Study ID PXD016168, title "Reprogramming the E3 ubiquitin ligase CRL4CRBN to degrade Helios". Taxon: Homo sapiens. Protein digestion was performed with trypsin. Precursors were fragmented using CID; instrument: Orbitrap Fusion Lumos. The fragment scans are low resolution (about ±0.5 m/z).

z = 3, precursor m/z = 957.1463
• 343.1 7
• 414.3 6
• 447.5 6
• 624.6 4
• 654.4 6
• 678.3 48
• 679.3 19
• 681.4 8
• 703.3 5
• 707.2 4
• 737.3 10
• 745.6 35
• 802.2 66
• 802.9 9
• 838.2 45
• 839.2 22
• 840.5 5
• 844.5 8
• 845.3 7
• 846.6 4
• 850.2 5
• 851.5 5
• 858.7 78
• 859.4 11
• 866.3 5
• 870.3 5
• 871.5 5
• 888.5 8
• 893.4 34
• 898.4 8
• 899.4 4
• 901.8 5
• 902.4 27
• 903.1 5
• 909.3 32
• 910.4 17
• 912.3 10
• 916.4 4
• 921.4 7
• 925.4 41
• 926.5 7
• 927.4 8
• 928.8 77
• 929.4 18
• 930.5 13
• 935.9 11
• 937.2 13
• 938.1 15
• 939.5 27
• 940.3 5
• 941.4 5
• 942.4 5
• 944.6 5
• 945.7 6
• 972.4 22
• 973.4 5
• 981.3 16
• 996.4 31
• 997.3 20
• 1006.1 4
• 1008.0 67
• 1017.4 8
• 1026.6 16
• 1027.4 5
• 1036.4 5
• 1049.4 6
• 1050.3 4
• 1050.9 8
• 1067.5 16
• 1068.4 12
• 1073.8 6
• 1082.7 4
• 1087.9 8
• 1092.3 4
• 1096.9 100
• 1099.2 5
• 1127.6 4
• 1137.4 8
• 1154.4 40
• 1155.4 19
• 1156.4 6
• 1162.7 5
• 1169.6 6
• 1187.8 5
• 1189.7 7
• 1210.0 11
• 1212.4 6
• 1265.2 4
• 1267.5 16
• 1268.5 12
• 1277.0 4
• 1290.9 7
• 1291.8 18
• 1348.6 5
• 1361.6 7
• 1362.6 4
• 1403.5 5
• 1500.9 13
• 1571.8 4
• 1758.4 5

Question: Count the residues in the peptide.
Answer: Its length is 23 residues.

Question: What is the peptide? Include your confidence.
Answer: [TMT6plex]-SSLHLMQTSFQLLSASAC[Carbamidomethyl]PEYNR
Est. probability: 0.99
Next best: none close

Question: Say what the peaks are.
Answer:
654.4,b4
678.3,y5
679.3,y5 M+1
681.4,b10 2+
745.6,b11 2+
802.2,b12 2+
838.2,y6
839.2,y6 M+1
858.7,b13 2+
898.4,b6
899.4,b6 M+1
902.4,b14 2+
909.3,y7
910.4,y7 M+1
928.8,b15-H2O 2+
981.3,b16 2+
996.4,y8
997.3,y8 M+1
1008.0,b17-H2O 2+ or b17-NH3 2+
1026.6,b7
1049.4,y9-H2O
1050.3,y9-H2O M+1
1067.5,y9
1068.4,y9 M+1
1096.9,b18 2+
1127.6,b8
1137.4,y10-NH3
1154.4,y10
1155.4,y10 M+1
1210.0,b20 2+
1267.5,y11
1268.5,y11 M+1
1277.0,y22 2+
1361.6,b10
1362.6,b10 M+1

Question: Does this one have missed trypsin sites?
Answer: None were missed.